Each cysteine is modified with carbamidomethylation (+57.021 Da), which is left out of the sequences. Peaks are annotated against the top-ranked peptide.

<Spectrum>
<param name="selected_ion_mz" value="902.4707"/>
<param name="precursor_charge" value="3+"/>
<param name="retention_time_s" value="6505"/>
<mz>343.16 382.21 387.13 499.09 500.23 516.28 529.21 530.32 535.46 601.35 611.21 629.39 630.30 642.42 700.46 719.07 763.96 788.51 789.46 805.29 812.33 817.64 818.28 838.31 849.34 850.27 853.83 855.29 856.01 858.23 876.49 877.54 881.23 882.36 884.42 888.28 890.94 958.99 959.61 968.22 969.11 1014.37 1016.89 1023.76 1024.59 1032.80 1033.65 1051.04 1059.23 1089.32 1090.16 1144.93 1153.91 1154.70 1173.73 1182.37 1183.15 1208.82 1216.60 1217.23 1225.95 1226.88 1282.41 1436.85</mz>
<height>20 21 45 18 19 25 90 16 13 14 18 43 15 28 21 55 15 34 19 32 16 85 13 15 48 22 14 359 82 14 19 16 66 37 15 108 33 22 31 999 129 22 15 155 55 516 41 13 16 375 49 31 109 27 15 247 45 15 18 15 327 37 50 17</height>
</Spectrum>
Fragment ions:
ion	m/z
y13	1436.85
y13^2+	719.07
y15^2+ +GD	805.29
y18^2+ +PQT	968.22
y19^2+ +E	1032.80
y20^2+ +I	1089.32
y21^2+ +E	1153.91
y22^2+ +G	1182.37
y22^3+	788.51
y23^2+ +S	1225.95
y23^3+	817.64
y24^2+ +L	1282.41
b5	529.21
b6 +I	642.42
y18-H2O^2+	958.99
y19-H2O^2+	1023.76
b4-H2O	382.21
y24^3+ or y16^2+	855.29
b5 M+1	530.32
Call: (carb)-VLSGEIEPQTGDVHMSPGERLAVLK - good
Modifications: carbamylation on the N-terminus
Elemental formula: C116H193N33O39S
Precursor mass error: +1.8 ppm
Precursor neutral mass: 2704.390 Da
Order not fixed by the main ion series: P8-T10, G11-D12, V13-K25

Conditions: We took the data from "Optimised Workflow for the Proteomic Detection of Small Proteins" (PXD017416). This sample is of Bacillus subtilis subsp. subtilis str. 168 origin. Cells sonicated; optional small-protein enrichment on 8.5 nm pore styrene-divinylbenzene resin; TCEP/iodoacetamide; digestion with trypsin, Lys-C or Arg-C (RapiGest in main experiment); C18 tips; nanoLC C18 20 cm; top20 CID on Orbitrap Elite or top10 HCD on Q Exactive. Conditions of this sample: strain: 168 trp+; material: cells; extract: Lys-C digest; method: LTQ Orbitrap Elite, CID. Digested with trypsin. Fragmented by CID. Low-resolution MS/MS; allow 0.5 m/z on fragment masses.